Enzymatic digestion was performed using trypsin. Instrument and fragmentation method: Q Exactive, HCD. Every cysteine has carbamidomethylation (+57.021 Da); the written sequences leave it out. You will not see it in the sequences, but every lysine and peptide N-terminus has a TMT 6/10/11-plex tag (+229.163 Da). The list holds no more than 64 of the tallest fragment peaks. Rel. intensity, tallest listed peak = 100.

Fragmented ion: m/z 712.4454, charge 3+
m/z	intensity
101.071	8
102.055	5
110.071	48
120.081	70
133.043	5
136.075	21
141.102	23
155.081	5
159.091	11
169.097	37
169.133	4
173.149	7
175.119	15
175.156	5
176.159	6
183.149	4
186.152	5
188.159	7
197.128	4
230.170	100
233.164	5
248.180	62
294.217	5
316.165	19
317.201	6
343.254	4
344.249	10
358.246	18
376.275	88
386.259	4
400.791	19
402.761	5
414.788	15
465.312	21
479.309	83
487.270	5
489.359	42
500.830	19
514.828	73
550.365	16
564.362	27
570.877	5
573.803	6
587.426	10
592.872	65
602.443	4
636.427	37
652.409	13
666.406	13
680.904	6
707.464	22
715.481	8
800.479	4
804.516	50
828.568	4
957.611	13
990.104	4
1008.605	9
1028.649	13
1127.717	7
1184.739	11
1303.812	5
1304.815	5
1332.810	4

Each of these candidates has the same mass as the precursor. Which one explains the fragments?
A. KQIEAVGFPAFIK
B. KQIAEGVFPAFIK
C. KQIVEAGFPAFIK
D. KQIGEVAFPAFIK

Answer: A, KQIEAVGFPAFIK. For the b and y ions, the match counts are 22 for A, 17 for B, 18 for C and 15 for D.

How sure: high
Interpreted peaks:
376.28 y(1)
489.36 y(2)
636.43 y(3)
707.46 y(4)
804.52 y(5)
402.76 y(5)++
1008.61 y(7)
587.43 b(1)
294.22 b(1)++
715.48 b(2)
358.25 b(2)++
828.57 b(3)
414.79 b(3)++
957.61 b(4)
479.31 b(4)++
1028.65 b(5)
514.83 b(5)++
1127.72 b(6)
564.36 b(6)++
1184.74 b(7)
592.87 b(7)++
666.41 b(8)++
141.10 internal PA-CO
169.10 internal PA
316.17 internal FPA
101.07 immonium Q
102.06 immonium E
120.08 immonium F
230.17 tag ion